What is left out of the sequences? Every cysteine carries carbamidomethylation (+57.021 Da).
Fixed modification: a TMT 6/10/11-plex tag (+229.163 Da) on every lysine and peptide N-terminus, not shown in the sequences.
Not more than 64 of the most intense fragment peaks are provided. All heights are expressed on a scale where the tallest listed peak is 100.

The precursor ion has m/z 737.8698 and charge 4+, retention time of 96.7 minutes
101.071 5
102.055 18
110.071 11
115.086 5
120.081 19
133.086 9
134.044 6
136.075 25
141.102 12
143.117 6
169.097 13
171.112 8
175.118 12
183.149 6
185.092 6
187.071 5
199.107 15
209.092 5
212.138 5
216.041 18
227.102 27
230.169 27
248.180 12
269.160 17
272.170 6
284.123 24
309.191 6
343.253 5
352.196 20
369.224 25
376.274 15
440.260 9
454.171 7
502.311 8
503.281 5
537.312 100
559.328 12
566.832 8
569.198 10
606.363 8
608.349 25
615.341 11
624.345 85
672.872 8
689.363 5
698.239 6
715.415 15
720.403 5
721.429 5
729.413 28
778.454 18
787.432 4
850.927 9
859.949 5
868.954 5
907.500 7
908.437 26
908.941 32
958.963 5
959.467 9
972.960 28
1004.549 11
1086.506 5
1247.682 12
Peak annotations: 175.118 (y1 +R) | 272.170 (y2 +P) | 369.224 (y3 +P) | 440.260 (y4 +A) | 537.312 (y5 +P) | 269.160 (y5(2+)) | 608.349 (y6 +A) | 721.429 (y7 +L) | 778.454 (y8 +G) | 907.500 (y9 +E) | 1004.549 (y10 +P) | 343.253 (b1 +L) | 559.328 (b3 +TD) | 502.311 (b5(2+) +SK) | 566.832 (b6(2+) +E) | 1247.682 (b7 +D) | 624.345 (b7(2+)) | 672.872 (b8(2+) +P) | 729.413 (b9(2+) +I) | 850.927 (b10(2+) +Y(ph)) | 908.437 (b11(2+) +D) | 972.960 (b12(2+) +E) | 352.196 (y3-NH3) | 615.341 (b7-H2O(2+)) | 720.403 (b9-H2O(2+)) | 141.102 (internal-AP-CO) | 143.117 (internal-GL-CO) | 169.097 (internal-AP) | 171.112 (internal-GL) | 187.071 (internal-EG) | 199.107 (internal-EP-CO) | 209.092 (internal-EP-H2O) | 227.102 (internal-EP) | 284.123 (internal-PEG) | 454.171 (internal-PIY(ph)) | 569.198 (internal-DPIY(ph)) | 689.363 (internal-DSKE) | 698.239 (internal-PIY(ph)DE) | 102.055 (immonium E) | 136.075 (immonium Y) | 216.041 (immonium Y(ph)) | 230.169 (cleaved tag) | 908.941 (b11(2+) M+1)
Candidate sequences:
* LTDSKEDPIY(ph)DEPEGLAPAPPR: firm
Modifications: phosphorylation on Y10
Calculated mass: 2947.4622 Da
Precursor error: -4.1 ppm
Matched intensity: 82%
Bond coverage: 19 of 21
Protein: Docking protein 1 (Dok1, P97465)
Protein's organism: Mus musculus
Neutral mass: 2947.450 Da
Stretches of unproven order: T2-D3, S4-K5

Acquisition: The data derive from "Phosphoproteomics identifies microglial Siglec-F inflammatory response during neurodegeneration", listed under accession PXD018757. organism=Mus musculus. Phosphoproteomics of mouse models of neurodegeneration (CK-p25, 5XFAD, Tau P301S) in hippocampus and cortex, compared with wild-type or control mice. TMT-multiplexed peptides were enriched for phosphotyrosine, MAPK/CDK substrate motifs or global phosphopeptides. Sample details: method: TMT labelled, phosphopeptide enrichment, LC-MS/MS; extract: phosphotyrosine enrichment. The digest was prepared with trypsin. The fragments were produced by HCD.